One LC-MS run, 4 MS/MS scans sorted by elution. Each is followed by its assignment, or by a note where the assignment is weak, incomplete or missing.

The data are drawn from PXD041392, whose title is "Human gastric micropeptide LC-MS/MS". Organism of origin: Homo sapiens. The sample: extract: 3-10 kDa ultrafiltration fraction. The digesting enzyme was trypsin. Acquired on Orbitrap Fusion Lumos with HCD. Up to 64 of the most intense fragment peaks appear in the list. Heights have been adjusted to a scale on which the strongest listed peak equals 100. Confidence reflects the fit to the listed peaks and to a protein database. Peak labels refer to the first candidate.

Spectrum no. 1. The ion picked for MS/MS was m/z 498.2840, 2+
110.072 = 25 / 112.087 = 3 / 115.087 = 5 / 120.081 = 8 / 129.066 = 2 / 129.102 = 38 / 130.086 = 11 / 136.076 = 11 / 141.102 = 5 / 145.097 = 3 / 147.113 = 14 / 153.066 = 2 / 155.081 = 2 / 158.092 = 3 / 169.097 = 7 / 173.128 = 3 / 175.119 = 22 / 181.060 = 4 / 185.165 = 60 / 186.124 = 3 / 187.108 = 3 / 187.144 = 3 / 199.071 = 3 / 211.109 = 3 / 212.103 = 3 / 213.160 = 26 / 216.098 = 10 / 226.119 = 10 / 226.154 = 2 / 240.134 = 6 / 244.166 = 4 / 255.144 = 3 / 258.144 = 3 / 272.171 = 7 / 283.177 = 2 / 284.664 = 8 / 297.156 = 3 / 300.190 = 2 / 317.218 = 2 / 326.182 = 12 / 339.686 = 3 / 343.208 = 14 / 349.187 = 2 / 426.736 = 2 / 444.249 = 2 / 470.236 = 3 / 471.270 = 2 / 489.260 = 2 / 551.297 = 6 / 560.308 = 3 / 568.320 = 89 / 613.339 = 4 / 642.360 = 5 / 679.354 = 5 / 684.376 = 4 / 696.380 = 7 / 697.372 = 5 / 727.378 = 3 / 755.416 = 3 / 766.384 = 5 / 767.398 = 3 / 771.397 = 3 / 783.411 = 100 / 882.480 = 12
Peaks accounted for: 175.119 y1 | 343.208 y3 | 471.270 y4 | 568.320 y5 | 284.664 y5 2+ | 696.380 y6 | 783.411 y7 | 882.480 y8 | 213.160 b2 | 300.190 b3 | 158.092 y1-NH3 | 326.182 y3-NH3 | 551.297 y5-NH3 | 679.354 y6-NH3 | 766.384 y7-NH3 | 185.165 a2 | 141.102 internal PA-CO | 169.097 internal PA | 187.108 internal VS | 216.098 internal SQ | 226.119 internal QP | 297.156 internal QPA | 112.087 imm(R-NH3)
Suggested sequence: IVSQPQPAR (confidence 98%)
Modified residues: none
Precursor mass error: -2.5 ppm
Matched intensity: 66%
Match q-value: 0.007
Source protein: Cell division cycle and apoptosis regulator protein 1 (CCAR1, Q8IX12)
Observed mass: 994.553 Da

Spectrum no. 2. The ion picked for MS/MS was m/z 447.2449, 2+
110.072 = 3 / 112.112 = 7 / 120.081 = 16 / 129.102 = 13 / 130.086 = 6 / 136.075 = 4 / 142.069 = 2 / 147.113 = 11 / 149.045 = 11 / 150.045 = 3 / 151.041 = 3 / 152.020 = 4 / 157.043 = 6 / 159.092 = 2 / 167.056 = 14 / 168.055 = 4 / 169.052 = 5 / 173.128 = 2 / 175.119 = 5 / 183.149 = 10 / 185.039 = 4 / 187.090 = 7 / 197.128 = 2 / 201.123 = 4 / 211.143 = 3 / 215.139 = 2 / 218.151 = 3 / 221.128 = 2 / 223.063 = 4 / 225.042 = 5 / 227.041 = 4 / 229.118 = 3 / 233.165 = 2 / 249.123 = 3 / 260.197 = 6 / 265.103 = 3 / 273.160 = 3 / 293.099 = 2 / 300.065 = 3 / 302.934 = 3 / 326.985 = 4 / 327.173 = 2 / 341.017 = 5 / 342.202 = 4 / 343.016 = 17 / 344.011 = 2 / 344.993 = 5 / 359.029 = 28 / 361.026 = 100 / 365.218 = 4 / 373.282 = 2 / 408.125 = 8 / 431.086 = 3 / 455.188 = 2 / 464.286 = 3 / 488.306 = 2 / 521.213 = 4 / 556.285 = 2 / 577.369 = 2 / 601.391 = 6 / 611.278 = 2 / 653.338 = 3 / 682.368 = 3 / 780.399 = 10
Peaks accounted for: 147.113 y1 | 260.197 y2 | 373.282 y3 | 780.399 y6 | 521.213 b4 | 129.102 y1-H2O | 130.086 y1-NH3
Suggested sequence: IMEM(+15.99)LLK (confidence 55%); else IM(+15.99)EMLLK (confidence 10%); else another sequence or form (confidence 35%)
These differ only in where the modification sits.
Observed mass: 892.475 Da

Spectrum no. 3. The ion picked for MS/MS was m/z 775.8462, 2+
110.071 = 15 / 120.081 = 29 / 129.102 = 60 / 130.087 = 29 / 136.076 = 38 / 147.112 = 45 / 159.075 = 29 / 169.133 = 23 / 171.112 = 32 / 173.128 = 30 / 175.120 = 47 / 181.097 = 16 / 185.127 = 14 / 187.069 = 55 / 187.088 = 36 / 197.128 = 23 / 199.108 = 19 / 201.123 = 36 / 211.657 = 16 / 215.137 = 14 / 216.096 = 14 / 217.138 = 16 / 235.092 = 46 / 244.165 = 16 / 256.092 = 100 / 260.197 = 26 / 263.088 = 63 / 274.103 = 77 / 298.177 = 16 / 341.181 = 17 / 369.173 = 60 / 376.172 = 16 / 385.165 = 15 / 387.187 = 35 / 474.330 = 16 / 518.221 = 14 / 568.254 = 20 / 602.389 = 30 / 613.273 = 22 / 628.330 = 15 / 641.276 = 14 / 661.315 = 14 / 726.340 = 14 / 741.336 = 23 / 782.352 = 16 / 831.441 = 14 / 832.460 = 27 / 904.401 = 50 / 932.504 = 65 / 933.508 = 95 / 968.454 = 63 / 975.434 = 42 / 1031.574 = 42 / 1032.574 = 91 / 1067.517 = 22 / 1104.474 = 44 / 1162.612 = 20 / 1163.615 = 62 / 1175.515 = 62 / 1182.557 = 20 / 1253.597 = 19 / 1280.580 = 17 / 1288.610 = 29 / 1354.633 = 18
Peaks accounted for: 175.120 y1 | 613.273 y5 | 741.336 y6 | 904.401 y7 | 975.434 y8 | 1104.474 y9 | 1175.515 y10 | 1288.610 y11 | 263.088 b2 | 376.172 b3 | 235.092 a2 | 136.076 imm(Y)
Suggested sequence: MMIAEAYQSMYGR (confidence 99%)
Modified residues: none
Precursor mass error: +3.3 ppm
Matched intensity: 23%
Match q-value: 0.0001
Source protein: Annexin A10 (ANXA10, Q9UJ72)
Observed mass: 1549.678 Da

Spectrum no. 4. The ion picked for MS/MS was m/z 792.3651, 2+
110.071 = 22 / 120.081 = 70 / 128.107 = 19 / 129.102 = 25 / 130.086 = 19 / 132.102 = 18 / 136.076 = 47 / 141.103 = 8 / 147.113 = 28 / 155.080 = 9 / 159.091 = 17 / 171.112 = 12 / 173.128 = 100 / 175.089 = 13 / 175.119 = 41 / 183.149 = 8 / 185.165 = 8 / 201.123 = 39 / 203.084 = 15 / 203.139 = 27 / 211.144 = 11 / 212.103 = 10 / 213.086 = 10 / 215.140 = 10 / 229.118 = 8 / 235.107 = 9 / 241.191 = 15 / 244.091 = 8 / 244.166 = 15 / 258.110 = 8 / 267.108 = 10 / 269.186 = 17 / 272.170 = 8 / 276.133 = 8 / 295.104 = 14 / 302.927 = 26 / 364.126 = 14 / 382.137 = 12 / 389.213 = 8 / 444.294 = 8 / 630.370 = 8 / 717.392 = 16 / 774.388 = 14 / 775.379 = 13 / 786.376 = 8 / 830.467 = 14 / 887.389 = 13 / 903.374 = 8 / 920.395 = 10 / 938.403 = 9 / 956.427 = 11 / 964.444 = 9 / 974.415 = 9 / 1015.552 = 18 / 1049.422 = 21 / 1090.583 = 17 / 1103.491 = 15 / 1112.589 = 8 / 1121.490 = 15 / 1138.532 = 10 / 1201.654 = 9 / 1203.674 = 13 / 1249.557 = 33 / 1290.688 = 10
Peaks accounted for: none made
Suggested sequence: none found
Observed mass: 1582.716 Da